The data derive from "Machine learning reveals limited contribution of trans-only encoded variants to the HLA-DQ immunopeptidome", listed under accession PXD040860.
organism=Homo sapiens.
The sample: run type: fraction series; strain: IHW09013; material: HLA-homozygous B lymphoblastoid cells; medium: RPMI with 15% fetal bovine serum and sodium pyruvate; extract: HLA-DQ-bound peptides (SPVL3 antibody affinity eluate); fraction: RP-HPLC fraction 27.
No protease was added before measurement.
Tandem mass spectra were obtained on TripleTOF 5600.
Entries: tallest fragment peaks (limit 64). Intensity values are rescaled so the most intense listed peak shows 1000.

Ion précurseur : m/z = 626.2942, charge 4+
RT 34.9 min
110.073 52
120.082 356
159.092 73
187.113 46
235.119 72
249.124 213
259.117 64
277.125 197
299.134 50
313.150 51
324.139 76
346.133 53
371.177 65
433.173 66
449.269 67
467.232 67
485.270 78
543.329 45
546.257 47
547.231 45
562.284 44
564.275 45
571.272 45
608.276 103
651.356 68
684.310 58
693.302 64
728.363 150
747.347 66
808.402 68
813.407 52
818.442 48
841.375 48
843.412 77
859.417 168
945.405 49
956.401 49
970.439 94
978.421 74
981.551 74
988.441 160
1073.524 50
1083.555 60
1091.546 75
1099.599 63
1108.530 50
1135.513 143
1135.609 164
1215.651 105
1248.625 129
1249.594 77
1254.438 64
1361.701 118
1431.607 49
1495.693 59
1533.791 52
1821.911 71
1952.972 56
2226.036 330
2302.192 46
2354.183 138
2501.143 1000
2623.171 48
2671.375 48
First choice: FESWMHHWLLFEMSRHSLE (0.99)
Modified residues: none
Molecular formula: C116H160N30O29S2
Calculated monoisotopic mass: 2501.1409 Da
Mass error: +2.7 ppm
Explained intensity: 42%
Backbone bonds with an ion: 10 of 18
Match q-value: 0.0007
Protein's organism: Homo sapiens
Marked peaks: 110.073 imm(H), 120.082 imm(F), 159.092 imm(W), 249.124 a2, 259.117 b2-H2O, 277.125 b2, 346.133 b3-H2O, 467.232 y4-H2O, 562.284 y13(3+), 684.310 b10(2+), 728.363 y6, 813.407 b12-H2O(2+), 841.375 y7-H2O, 859.417 y7, 970.439 y8-H2O, 988.441 y8, 1135.513 y9, 1248.625 y10, 1361.701 y11, 1821.911 y14, 1952.972 y15, 2226.036 y17